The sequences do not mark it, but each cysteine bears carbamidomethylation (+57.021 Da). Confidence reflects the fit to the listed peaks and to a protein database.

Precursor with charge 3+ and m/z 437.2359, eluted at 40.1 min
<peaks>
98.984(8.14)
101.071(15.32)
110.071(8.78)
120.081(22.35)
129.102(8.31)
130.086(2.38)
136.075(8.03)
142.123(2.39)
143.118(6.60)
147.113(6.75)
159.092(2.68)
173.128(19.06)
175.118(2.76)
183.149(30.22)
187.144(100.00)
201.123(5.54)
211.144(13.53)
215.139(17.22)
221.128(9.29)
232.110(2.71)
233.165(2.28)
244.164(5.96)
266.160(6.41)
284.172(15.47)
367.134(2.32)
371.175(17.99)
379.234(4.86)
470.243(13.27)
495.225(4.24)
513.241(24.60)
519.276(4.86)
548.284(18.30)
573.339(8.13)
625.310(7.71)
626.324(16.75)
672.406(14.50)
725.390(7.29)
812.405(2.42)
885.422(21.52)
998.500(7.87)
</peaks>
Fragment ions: a2 = 187.144 | int. LP-CO = 183.149 | y5 = 513.241 | y8 = 885.422 | y10^2 = 548.284 | int. PLC = 371.175 | b2 = 215.139 | y6 = 626.324 | y2 = 284.172 | int. LP = 211.144 | int. PLCV = 470.243 | imm H = 110.071 | y1-H2O = 129.102 | y9 = 998.500 | y7 = 725.390 | y1 = 147.113 | y2-H2O = 266.160 | y5-H2O = 495.225 | y1-NH3 = 130.086 | int. GGDH = 367.134
Best candidate: TLPLCVIGGDHK
Conf.: confident
Close rivals: n/a
Chemical formula: C57H96N16O17S
Theoretical neutral mass: 1308.6860 Da
Error: -0.1 ppm
Share of listed intensity explained: 69%
Cleavages seen: 8 of 11
Species: Homo sapiens
Observed mass: 1308.686 Da

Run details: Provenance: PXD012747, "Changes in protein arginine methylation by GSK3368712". Organism: Homo sapiens. Proteolysis: trypsin. Which fragmentation method? HCD.